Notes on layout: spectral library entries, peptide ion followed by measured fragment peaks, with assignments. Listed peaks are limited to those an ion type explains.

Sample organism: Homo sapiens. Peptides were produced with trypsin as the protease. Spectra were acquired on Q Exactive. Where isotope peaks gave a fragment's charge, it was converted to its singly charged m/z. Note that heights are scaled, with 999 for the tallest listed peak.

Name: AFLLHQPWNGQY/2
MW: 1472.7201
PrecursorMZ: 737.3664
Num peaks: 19
159.091 207 Imm-W
182.080 174 y1
191.117 474 a2
219.112 564 b2
292.128 151 y2-H2O
293.110 305 y2-NH3
300.128 144 int NGQ
332.194 314 b3
350.133 256 y3-NH3
379.205 74 int LHQ
492.293 172 int LLHQ
554.342 92 a5
582.338 73 b5
582.803 122 b10^2
710.397 999 b6
764.332 79 y6
993.527 447 b8
1107.564 335 b9
1164.597 78 b10
Confidence: confident

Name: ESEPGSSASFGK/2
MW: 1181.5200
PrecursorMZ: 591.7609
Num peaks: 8
147.113 469 y1
189.087 71 a2
199.071 244 b2-H2O
204.134 275 y2
527.240 287 y11^2
740.359 179 y8
837.407 999 y9
966.451 237 y10
Confidence: probable

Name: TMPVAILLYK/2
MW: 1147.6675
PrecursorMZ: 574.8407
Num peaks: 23
147.112 68 y1
157.133 13 int AI-CO
169.133 221 int PV-CO
185.128 10 int AI
197.128 145 int PV
199.180 14 int IL-CO
205.100 321 a2
227.176 17 int IL
233.095 52 b2
268.165 134 int PVA
298.212 48 int AIL
310.177 89 y2
340.259 15 int ILL
381.247 82 int PVAI
411.299 16 int AILL
423.261 64 y3
494.333 131 int PVAIL
536.347 62 y4
607.416 80 int PVAILL
649.426 88 y5
720.465 440 y6
819.534 143 y7
916.585 999 y8
Confidence: confident

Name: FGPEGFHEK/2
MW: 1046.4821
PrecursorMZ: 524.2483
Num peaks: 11
147.112 96 y1
177.102 55 a2
205.097 41 b2
258.145 50 y2-H2O
276.156 40 y2
413.210 55 y3
617.301 320 y5
728.338 87 y6-H2O
746.340 235 y6
843.398 999 y7
900.422 690 y8
Confidence: confident